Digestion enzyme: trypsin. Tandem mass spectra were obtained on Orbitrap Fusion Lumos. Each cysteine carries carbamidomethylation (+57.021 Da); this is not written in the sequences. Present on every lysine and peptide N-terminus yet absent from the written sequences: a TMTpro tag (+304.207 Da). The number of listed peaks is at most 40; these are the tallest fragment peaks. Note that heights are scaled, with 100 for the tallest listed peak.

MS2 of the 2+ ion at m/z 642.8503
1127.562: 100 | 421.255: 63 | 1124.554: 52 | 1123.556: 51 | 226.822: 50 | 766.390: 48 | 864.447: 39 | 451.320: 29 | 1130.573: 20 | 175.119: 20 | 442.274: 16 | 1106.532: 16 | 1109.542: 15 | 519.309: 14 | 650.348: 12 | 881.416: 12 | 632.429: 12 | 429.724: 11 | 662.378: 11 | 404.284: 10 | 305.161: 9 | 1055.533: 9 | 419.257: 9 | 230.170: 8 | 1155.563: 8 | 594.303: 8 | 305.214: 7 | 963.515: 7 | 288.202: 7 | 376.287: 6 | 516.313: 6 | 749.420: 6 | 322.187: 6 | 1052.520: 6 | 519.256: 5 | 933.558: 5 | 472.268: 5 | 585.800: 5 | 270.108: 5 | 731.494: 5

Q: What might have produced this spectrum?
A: VDMVDVFR, probability 99%

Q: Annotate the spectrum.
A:
y1 175.119
y2 322.187
y3 421.255
y6 766.390
y7 881.416
b1 404.284
b2 519.309
b3 650.348
b4 749.420
b5 864.447
b6 963.515
y2-NH3 305.161
y4-NH3 519.256
a1 376.287
tag ion 305.214

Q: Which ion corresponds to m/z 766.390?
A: m/z: 766.390 | Ion: y6 | Description: the last 6 residues (MVDVFR), charge 1+